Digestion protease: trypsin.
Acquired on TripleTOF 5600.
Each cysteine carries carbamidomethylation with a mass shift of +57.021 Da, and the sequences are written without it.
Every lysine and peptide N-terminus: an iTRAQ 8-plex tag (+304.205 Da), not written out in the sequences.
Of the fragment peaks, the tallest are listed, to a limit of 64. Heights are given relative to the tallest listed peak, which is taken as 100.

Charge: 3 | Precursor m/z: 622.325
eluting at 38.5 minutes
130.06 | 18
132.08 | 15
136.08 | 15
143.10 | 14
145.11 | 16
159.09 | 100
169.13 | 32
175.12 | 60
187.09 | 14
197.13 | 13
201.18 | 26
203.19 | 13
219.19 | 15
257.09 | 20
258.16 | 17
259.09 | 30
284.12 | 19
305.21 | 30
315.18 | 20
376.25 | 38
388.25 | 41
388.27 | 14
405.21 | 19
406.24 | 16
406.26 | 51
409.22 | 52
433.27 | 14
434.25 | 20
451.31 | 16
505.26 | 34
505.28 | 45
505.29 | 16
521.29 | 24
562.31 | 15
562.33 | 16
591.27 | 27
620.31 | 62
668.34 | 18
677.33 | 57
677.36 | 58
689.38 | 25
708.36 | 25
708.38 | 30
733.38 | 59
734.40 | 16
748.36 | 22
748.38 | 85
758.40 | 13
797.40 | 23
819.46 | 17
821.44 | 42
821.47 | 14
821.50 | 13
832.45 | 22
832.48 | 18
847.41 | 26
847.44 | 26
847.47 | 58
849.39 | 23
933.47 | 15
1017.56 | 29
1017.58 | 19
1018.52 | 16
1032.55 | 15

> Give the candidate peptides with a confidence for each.
AGEDAVWVLDSGSVR
How sure: 0.99

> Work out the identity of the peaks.
imm. W (159.09), y1 (175.12), b1 (376.25), b2 (433.27), y5 (505.28), b3 (562.31), y6 (620.31), b4 (677.33), y13-NH3(2+) (708.36), y7 (733.38), b5 (748.38), y8 (832.45), b6 (847.44), y9 (1018.52)

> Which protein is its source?
Sulfhydryl oxidase (QSOX2, A0ABI8AP53), residues 58 to 72.

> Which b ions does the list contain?
b1, b2, b3, b4, b5 and b6.

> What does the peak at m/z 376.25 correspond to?
m/z 376.25 is assigned as b1, that is, the first residue (A), charge 1+.